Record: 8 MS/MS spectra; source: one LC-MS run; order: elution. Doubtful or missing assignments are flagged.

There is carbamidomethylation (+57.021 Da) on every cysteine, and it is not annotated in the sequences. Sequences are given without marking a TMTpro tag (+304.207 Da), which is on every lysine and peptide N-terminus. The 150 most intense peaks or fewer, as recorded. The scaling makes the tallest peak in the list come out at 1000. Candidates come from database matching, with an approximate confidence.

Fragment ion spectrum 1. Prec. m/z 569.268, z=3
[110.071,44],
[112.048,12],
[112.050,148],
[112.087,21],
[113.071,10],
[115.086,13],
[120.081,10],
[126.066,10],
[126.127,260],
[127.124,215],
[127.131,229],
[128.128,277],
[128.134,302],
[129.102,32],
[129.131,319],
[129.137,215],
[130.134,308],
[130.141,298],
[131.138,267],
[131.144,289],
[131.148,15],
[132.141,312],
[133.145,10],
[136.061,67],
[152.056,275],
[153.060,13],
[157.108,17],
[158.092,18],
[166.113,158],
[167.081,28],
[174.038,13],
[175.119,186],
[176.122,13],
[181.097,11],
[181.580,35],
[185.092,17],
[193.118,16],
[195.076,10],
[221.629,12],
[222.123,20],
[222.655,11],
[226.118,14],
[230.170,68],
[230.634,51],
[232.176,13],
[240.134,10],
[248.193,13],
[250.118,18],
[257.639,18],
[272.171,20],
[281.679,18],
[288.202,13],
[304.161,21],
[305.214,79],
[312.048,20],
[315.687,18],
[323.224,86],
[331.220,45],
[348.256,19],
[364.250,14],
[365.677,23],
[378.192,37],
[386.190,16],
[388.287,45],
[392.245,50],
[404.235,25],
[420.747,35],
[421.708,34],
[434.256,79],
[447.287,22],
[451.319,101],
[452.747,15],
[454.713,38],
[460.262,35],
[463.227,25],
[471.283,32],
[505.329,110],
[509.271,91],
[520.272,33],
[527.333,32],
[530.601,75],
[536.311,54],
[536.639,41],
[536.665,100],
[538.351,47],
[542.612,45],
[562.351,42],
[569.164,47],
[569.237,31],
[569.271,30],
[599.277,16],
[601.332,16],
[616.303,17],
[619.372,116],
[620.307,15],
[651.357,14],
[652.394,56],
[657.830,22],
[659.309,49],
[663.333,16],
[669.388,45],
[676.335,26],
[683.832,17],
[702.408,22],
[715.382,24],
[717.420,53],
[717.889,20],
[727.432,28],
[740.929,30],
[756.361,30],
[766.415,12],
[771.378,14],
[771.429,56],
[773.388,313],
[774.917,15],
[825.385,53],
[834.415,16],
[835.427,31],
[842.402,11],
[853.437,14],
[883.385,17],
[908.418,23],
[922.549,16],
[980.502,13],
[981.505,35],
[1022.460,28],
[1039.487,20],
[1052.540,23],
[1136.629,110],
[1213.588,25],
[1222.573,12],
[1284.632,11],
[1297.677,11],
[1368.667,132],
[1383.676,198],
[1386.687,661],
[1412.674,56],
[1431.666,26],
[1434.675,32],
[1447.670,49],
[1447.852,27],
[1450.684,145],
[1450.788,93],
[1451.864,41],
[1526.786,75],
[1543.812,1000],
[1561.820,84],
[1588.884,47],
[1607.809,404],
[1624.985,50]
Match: SLGGM[Oxidation]S[Phospho]PSEERR - 99%
Observed mass: 1704.782 Da
Assigned peaks:
175.119: y1 +R
331.220: y2 +R
166.113: y2 2+
460.262: y3 +E
230.634: y3 2+
676.335: y5 +SE
773.388: y6 +P
392.245: b1 +S
505.329: b2 +L
562.351: b3 +G
619.372: b4 +G
157.108: y1-H2O
158.092: y1-NH3
221.629: y3-H2O 2+
222.123: y3-NH3 2+
659.309: y5-NH3
756.361: y6-NH3
378.192: y6-H2O 2+
842.402: y7-H3PO4
421.708: y7-H3PO4 2+
702.408: b5-CH4SO
835.427: b6-H3PO4
364.250: a1
569.271: p 3+
112.087: Imm-R-NH3
305.214: whole tag
126.127: reporter ion
127.124: reporter ion
127.131: reporter ion
128.128: reporter ion
128.134: reporter ion
129.131: reporter ion
129.137: reporter ion
130.134: reporter ion
130.141: reporter ion
131.138: reporter ion
131.144: reporter ion
131.148: reporter ion
132.141: reporter ion
133.145: reporter ion
176.122: y1 M+1

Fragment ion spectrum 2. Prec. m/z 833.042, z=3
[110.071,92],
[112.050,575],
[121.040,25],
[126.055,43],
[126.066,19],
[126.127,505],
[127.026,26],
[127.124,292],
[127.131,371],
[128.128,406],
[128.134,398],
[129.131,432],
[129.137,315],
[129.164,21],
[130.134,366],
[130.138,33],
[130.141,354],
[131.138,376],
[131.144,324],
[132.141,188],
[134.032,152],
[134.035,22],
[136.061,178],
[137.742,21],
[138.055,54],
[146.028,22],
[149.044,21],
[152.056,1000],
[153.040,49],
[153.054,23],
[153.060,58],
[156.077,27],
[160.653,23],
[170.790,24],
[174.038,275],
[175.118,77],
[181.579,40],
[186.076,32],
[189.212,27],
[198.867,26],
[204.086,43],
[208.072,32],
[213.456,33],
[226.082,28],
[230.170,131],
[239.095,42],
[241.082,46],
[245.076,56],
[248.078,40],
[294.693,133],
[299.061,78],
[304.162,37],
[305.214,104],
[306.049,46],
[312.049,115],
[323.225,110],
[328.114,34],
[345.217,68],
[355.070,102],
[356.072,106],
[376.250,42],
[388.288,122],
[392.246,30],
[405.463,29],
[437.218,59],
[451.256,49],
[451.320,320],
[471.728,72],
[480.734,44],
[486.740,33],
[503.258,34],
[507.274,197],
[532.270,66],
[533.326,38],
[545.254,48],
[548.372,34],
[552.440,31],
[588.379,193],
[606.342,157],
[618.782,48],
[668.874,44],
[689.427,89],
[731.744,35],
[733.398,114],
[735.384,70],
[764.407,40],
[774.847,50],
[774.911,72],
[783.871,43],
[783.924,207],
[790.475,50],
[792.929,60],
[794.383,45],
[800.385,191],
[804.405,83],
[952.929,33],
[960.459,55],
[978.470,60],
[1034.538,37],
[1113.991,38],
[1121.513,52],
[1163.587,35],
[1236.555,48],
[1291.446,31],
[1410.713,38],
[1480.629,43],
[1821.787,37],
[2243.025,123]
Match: SDVES[Phospho]SSEEEDETTHK - 55%; SDVESSS[Phospho]EEEDETTHK - 20%; SDVESS[Phospho]SEEEDETTHK - 20%
Observed mass: 2496.104 Da
Assigned peaks, assuming the first:
451.320: y1 +K
588.379: y2 +H
294.693: y2 2+
689.427: y3 +T
345.217: y3 2+
790.475: y4 +T
1034.538: y6 +DE
1163.587: y7 +E
392.246: b1 +S
507.274: b2 +D
606.342: b3 +V
735.384: b4 +E
451.256: y5-H2O 2+
804.405: b5-H3PO4
978.470: b7-H3PO4
1236.555: b9-H3PO4
1480.629: b11-H3PO4
800.385: p-H3PO4 3+
110.071: Imm-H
305.214: whole tag
126.127: reporter ion
127.124: reporter ion
127.131: reporter ion
128.128: reporter ion
128.134: reporter ion
129.131: reporter ion
129.137: reporter ion
130.134: reporter ion
130.138: reporter ion
130.141: reporter ion
131.138: reporter ion
131.144: reporter ion
132.141: reporter ion

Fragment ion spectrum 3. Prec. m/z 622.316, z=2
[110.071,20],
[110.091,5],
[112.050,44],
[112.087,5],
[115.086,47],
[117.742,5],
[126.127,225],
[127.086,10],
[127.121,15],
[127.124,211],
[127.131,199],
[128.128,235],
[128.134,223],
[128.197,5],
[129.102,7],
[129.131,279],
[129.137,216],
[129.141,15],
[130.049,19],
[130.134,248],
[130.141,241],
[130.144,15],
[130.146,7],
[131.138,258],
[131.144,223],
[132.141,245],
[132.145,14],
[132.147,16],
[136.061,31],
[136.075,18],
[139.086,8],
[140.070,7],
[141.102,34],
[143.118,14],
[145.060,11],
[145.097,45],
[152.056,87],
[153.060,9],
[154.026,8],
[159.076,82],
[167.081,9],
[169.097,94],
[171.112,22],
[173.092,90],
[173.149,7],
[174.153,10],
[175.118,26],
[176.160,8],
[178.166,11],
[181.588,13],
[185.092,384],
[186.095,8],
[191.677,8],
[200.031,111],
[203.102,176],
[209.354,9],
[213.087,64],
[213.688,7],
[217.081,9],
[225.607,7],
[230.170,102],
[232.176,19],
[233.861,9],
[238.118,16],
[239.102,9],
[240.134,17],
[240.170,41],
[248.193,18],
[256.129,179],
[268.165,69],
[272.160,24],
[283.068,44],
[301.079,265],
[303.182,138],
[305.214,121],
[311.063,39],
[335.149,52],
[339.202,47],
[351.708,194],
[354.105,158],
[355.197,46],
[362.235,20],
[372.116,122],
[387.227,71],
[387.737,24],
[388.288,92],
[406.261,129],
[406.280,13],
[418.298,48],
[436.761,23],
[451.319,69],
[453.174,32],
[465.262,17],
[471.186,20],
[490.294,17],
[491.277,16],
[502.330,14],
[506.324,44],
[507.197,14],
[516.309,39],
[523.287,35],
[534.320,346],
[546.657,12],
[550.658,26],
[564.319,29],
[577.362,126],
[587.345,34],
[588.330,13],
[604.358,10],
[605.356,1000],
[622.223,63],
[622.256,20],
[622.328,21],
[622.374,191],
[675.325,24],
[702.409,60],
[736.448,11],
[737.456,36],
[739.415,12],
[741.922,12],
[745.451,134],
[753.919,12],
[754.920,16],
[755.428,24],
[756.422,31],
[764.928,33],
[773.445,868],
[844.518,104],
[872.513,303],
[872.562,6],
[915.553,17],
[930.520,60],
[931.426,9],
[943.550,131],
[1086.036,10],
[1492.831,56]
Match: TQAPAVATT[Phospho] - 85%; TQAPAVAT[Phospho]T - 10%
Observed mass: 1242.617 Da
Assigned peaks, assuming the first:
200.031: y1 +T[Phospho]
301.079: y2 +T
372.116: y3 +A
471.186: y4 +V
406.261: b1 +T
534.320: b2 +Q
605.356: b3 +A
702.409: b4 +P
773.445: b5 +A
872.513: b6 +V
943.550: b7 +A
203.102: y2-H3PO4
283.068: y2-H2O
354.105: y3-H2O
453.174: y4-H2O
516.309: b2-H2O
587.345: b3-H2O
588.330: b3-NH3
756.422: b5-NH3
506.324: a2
577.362: a3
745.451: a5
844.518: a6
915.553: a7
141.102: internal AP-CO
143.118: internal AV-CO
145.097: internal AT-CO
169.097: internal AP
171.112: internal AV
173.092: internal AT
240.134: internal APA
268.165: internal PAV
272.160: internal VAT
339.202: internal APAV
305.214: whole tag
126.127: reporter ion
127.121: reporter ion
127.124: reporter ion
127.131: reporter ion
128.128: reporter ion
128.134: reporter ion
129.131: reporter ion
129.137: reporter ion
129.141: reporter ion
130.134: reporter ion
130.141: reporter ion
130.144: reporter ion
130.146: reporter ion
131.138: reporter ion
131.144: reporter ion
132.141: reporter ion
132.145: reporter ion
132.147: reporter ion

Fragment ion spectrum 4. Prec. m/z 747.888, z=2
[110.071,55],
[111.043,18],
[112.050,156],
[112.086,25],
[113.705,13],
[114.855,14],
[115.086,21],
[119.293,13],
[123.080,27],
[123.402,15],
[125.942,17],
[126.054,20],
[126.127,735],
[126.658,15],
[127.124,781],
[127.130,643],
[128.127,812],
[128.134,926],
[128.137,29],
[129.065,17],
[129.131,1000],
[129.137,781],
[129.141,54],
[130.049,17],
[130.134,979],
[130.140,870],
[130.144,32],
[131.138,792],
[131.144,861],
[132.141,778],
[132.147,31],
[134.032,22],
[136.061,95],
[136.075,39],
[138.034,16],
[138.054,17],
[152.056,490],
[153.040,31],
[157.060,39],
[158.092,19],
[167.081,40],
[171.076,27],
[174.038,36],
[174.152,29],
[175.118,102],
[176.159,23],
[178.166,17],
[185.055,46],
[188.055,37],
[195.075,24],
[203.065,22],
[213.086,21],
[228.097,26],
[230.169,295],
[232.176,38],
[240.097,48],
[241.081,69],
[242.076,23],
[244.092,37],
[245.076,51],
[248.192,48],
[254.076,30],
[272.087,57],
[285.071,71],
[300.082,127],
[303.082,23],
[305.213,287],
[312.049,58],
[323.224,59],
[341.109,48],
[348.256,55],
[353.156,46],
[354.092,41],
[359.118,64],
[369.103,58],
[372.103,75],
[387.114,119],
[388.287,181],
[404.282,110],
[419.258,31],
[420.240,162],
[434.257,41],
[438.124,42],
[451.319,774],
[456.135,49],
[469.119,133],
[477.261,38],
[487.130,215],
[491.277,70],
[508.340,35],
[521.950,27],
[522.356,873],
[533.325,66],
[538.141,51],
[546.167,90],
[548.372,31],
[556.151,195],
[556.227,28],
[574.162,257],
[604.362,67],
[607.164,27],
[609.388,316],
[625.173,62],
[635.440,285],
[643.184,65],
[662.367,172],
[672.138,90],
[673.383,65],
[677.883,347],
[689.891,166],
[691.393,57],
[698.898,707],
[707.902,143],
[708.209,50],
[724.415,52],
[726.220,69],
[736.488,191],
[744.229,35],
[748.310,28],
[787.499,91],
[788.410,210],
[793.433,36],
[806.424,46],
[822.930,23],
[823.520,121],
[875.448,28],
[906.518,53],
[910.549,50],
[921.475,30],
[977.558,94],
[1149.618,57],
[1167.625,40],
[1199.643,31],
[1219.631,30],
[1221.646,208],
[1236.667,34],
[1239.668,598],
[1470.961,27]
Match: DALS[Phospho]DSAK - 98%
Observed mass: 1493.761 Da
Assigned peaks:
451.319: y1 +K
522.356: y2 +A
609.388: y3 +S
724.415: y4 +D
420.240: b1 +D
491.277: b2 +A
604.362: b3 +L
793.433: y5-H3PO4
906.518: y6-H3PO4
977.558: y7-H3PO4
673.383: b4-H3PO4
788.410: b5-H3PO4
875.448: b6-H3PO4
698.898: p-H3PO4 2+
305.213: whole tag
126.127: reporter ion
127.124: reporter ion
127.130: reporter ion
128.127: reporter ion
128.134: reporter ion
128.137: reporter ion
129.131: reporter ion
129.137: reporter ion
129.141: reporter ion
130.134: reporter ion
130.140: reporter ion
130.144: reporter ion
131.138: reporter ion
131.144: reporter ion
132.141: reporter ion
132.147: reporter ion

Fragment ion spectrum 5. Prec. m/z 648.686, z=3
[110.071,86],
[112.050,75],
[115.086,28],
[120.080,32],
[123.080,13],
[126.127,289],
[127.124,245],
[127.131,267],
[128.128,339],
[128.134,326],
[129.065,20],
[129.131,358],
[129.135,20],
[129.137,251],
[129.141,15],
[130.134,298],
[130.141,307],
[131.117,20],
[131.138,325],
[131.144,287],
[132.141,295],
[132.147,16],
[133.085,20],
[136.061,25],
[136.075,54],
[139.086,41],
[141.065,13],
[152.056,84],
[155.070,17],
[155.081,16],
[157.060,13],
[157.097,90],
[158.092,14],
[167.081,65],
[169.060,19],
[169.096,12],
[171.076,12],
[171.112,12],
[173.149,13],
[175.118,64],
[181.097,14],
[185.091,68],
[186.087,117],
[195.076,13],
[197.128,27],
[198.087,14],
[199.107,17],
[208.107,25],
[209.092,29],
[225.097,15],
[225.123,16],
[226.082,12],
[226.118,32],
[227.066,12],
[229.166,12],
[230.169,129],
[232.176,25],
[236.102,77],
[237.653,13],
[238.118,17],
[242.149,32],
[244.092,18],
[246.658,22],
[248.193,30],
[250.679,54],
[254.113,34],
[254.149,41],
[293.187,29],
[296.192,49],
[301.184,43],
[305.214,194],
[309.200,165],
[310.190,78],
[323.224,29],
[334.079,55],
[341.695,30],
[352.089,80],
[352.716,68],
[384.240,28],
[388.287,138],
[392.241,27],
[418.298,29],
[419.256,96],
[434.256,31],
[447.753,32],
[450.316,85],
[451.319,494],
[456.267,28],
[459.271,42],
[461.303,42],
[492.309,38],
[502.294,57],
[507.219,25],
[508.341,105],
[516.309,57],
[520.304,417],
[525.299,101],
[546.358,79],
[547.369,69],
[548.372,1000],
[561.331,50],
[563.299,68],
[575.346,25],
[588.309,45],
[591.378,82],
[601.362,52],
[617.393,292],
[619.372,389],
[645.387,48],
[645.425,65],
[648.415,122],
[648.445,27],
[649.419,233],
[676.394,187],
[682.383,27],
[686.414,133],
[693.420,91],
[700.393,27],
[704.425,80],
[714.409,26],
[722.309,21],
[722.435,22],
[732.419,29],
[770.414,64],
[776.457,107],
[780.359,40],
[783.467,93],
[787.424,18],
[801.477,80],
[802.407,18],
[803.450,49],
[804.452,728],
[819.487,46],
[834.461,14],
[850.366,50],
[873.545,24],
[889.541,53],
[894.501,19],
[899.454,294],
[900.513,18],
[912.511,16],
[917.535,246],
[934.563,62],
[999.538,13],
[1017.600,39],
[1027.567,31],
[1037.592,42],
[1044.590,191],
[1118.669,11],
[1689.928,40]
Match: NTVGQLQPSS[Phospho]PK - 99%
Observed mass: 1943.036 Da
Assigned peaks:
451.319: y1 +K
548.372: y2 +P
802.407: y4 +SS[Phospho]
899.454: y5 +P
419.256: b1 +N
520.304: b2 +T
619.372: b3 +V
676.394: b4 +G
804.452: b5 +Q
917.535: b6 +L
617.393: y3-H3PO4
309.200: y3-H3PO4 2+
704.425: y4-H3PO4
352.716: y4-H3PO4 2+
801.477: y5-H3PO4
714.409: y11-H3PO4 2+
502.294: b2-H2O
601.362: b3-H2O
787.424: b5-NH3
900.513: b6-NH3
492.309: a2
591.378: a3
776.457: a5
889.541: a6
157.097: internal VG
158.092: internal GQ-CO
167.081: internal PS-H2O
185.091: internal PS
186.087: internal GQ
226.118: internal QP
242.149: internal QL
334.079: internal PSS[Phospho]-H2O
352.089: internal PSS[Phospho]
305.214: whole tag
126.127: reporter ion
127.124: reporter ion
127.131: reporter ion
128.128: reporter ion
128.134: reporter ion
129.131: reporter ion
129.135: reporter ion
129.137: reporter ion
129.141: reporter ion
130.134: reporter ion
130.141: reporter ion
131.138: reporter ion
131.144: reporter ion
132.141: reporter ion
132.147: reporter ion

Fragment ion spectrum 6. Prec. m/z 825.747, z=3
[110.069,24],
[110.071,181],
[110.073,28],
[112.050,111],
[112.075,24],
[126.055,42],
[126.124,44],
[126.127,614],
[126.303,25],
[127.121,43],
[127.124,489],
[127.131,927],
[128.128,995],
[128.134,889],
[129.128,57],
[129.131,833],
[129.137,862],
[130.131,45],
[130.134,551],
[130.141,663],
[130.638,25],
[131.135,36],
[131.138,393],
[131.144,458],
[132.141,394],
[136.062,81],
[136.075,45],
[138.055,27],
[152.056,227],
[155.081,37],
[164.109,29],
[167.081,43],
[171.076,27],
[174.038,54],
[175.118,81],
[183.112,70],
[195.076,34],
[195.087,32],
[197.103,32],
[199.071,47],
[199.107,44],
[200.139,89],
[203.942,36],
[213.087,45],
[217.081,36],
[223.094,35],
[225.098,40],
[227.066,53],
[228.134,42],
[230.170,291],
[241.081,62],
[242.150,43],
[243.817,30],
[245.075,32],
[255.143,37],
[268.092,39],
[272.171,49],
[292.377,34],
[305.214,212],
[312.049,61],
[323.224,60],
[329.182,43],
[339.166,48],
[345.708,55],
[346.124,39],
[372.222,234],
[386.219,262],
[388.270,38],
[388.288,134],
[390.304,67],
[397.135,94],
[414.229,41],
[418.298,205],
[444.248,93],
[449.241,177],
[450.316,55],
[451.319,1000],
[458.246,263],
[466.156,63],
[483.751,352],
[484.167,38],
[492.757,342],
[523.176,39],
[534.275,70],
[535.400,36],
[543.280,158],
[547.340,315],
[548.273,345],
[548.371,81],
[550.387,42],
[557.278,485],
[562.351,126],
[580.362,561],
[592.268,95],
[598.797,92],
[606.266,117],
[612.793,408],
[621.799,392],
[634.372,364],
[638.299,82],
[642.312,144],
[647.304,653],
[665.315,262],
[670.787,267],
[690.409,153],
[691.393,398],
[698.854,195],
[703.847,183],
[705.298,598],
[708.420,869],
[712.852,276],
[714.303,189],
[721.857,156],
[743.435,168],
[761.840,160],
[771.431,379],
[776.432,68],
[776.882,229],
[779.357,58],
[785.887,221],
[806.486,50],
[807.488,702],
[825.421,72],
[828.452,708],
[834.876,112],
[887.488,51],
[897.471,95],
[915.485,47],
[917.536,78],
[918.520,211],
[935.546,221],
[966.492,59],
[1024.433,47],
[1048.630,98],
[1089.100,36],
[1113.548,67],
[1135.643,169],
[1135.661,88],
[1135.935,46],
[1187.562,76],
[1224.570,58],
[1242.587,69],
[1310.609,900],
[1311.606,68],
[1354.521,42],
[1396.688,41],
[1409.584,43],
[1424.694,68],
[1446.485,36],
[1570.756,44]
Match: LESHGSS[Phospho]EESLQVQEK - 95%
Observed mass: 2474.219 Da
Assigned peaks:
451.319: y1 +K
580.362: y2 +E
708.420: y3 +Q
807.488: y4 +V
935.546: y5 +Q
1048.630: y6 +L
1135.661: y7 +S
418.298: b1 +L
547.340: b2 +E
634.372: b3 +S
771.431: b4 +H
386.219: b4 2+
828.452: b5 +G
915.485: b6 +S
458.246: b6 2+
606.266: b8 2+ +S[Phospho]E
670.787: b9 2+ +E
714.303: b10 2+ +S
834.876: b12 2+ +LQ
562.351: y2-H2O
690.409: y3-H2O
691.393: y3-NH3
345.708: y3-H2O 2+
917.536: y5-H2O
918.520: y5-NH3
897.471: b6-H2O
449.241: b6-H2O 2+
492.757: b7-H3PO4 2+
1113.548: b8-H3PO4
557.278: b8-H3PO4 2+
1242.587: b9-H3PO4
621.799: b9-H3PO4 2+
1409.584: b10-H2O
665.315: b10-H3PO4 2+
705.298: b10-H2O 2+
721.857: b11-H3PO4 2+
761.840: b11-H2O 2+
1570.756: b12-H3PO4
785.887: b12-H3PO4 2+
390.304: a1
743.435: a4
887.488: a6
195.087: internal HG
197.103: internal SH-CO
199.071: internal ES-H2O
200.139: internal QV-CO
217.081: internal ES
225.098: internal SH
228.134: internal QV
242.150: internal LQ
329.182: internal SLQ
346.124: internal EES
110.071: Imm-H
305.214: whole tag
126.124: reporter ion
126.127: reporter ion
127.121: reporter ion
127.124: reporter ion
127.131: reporter ion
128.128: reporter ion
128.134: reporter ion
129.128: reporter ion
129.131: reporter ion
129.137: reporter ion
130.131: reporter ion
130.134: reporter ion
130.141: reporter ion
131.135: reporter ion
131.138: reporter ion
131.144: reporter ion
132.141: reporter ion

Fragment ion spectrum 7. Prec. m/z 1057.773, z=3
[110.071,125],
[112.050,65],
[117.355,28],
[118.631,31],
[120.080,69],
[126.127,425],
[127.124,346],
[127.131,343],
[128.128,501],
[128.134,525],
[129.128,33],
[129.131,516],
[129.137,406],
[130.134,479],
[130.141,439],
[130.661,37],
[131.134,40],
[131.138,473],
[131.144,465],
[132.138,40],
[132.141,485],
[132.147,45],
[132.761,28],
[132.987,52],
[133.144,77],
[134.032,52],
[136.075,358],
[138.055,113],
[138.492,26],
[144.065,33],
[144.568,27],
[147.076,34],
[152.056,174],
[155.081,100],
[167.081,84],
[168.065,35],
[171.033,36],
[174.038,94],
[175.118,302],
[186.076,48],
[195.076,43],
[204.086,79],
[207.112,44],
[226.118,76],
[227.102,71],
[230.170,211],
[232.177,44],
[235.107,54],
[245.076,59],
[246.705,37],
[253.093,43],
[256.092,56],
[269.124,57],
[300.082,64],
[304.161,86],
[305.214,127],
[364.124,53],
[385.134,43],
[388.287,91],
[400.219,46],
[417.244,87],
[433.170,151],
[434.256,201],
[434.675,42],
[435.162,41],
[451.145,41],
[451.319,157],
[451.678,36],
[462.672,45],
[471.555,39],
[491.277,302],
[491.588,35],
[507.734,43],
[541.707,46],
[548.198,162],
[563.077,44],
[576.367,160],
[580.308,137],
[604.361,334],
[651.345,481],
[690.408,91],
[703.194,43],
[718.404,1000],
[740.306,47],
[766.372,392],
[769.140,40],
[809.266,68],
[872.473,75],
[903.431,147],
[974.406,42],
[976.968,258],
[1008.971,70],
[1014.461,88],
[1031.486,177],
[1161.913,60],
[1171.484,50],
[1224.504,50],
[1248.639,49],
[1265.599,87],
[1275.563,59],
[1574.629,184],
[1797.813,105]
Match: EGINPGYDDYADS[Phospho]DEDQHDAYLER - 90%; EGINPGYDDY[Phospho]ADSDEDQHDAYLER - 5%
Observed mass: 3170.297 Da
Assigned peaks, assuming the first:
175.118: y1 +R
304.161: y2 +E
417.244: y3 +L
580.308: y4 +Y
651.345: y5 +A
766.372: y6 +D
903.431: y7 +H
1031.486: y8 +Q
1275.563: y10 +ED
434.256: b1 +E
491.277: b2 +G
604.361: b3 +I
718.404: b4 +N
872.473: b6 +PG
1265.599: b9 +YDD
400.219: y3-NH3
1014.461: y8-NH3
507.734: y8-NH3 2+
1574.629: y13-H3PO4
576.367: a3
690.408: a4
155.081: internal PG
207.112: internal YA-CO
235.107: internal YA
245.076: internal DE
253.093: internal HD
269.124: internal NPG
433.170: internal PGYD
451.145: internal GYDD
548.198: internal PGYDD
110.071: Imm-H
136.075: Imm-Y
305.214: whole tag
126.127: reporter ion
127.124: reporter ion
127.131: reporter ion
128.128: reporter ion
128.134: reporter ion
129.128: reporter ion
129.131: reporter ion
129.137: reporter ion
130.134: reporter ion
130.141: reporter ion
131.134: reporter ion
131.138: reporter ion
131.144: reporter ion
132.138: reporter ion
132.141: reporter ion
132.147: reporter ion
133.144: reporter ion

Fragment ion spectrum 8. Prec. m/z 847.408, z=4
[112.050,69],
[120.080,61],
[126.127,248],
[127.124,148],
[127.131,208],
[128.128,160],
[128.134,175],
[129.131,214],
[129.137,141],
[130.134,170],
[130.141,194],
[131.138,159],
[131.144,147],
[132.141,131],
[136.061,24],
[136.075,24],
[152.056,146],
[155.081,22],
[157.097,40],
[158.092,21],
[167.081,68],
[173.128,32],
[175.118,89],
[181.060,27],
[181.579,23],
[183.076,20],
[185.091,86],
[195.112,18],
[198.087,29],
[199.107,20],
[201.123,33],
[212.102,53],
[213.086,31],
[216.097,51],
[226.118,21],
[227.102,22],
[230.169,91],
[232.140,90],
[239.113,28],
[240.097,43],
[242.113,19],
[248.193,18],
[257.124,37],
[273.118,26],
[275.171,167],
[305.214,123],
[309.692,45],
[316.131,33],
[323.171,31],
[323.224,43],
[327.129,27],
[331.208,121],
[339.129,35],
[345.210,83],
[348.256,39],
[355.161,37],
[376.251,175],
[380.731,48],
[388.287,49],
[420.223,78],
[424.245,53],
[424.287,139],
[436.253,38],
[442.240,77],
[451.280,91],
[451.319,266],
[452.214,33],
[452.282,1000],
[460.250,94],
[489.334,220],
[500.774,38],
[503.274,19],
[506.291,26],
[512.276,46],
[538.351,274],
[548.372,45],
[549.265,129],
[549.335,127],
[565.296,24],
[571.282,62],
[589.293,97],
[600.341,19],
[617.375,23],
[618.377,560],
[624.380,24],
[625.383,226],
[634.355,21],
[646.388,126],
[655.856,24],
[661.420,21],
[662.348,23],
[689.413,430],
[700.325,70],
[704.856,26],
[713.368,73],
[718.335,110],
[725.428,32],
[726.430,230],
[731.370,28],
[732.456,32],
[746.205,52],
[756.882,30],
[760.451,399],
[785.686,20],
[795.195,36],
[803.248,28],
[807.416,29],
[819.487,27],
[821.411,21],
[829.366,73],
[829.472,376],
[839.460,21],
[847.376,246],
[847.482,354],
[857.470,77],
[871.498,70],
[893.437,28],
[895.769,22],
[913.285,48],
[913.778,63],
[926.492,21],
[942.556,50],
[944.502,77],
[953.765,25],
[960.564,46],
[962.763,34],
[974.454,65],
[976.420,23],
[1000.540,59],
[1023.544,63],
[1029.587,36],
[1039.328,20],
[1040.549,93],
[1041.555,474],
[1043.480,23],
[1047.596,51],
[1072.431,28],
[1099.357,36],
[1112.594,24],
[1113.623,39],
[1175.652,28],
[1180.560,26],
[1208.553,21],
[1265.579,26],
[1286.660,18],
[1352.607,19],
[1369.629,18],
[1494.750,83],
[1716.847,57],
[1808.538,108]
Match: FPPPQELS[Phospho]QDSFGSQASSAPSMTSSK - 95%
Observed mass: 3385.603 Da
Assigned peaks:
451.319: y1 +K
538.351: y2 +S
625.383: y3 +S
726.430: y4 +T
857.470: y5 +M
944.502: y6 +S
1041.555: y7 +P
1112.594: y8 +A
1286.660: y10 +SS
452.282: b1 +F
549.335: b2 +P
646.388: b3 +P
871.498: b5 +PQ
1000.540: b6 +E
1113.623: b7 +L
839.460: y5-H2O
926.492: y6-H2O
1023.544: y7-H2O
512.276: y7-H2O 2+
725.428: b4-H2O
1716.847: b13-H3PO4
424.287: a1
273.118: internal GSQ
316.131: internal PSM
323.171: internal PPQ
355.161: internal PQE
420.223: internal PPPQ
452.214: internal PPQE
549.265: internal PPPQE
565.296: internal PPQEL
662.348: internal PPPQEL
120.080: Imm-F
305.214: whole tag
126.127: reporter ion
127.124: reporter ion
127.131: reporter ion
128.128: reporter ion
128.134: reporter ion
129.131: reporter ion
129.137: reporter ion
130.134: reporter ion
130.141: reporter ion
131.138: reporter ion
131.144: reporter ion
132.141: reporter ion

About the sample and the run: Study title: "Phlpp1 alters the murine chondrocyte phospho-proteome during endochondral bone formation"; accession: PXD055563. The analysed material came from Mus musculus. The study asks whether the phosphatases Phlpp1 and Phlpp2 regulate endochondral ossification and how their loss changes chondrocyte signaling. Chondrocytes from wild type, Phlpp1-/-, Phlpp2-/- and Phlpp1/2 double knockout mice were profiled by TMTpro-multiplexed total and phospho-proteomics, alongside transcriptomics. Sample conditions: material: chondrocytes; extract: phosphopeptide enriched (Fe-NTA); fraction: 01. Digested with trypsin. Mass spectrometer used: Orbitrap Fusion Lumos.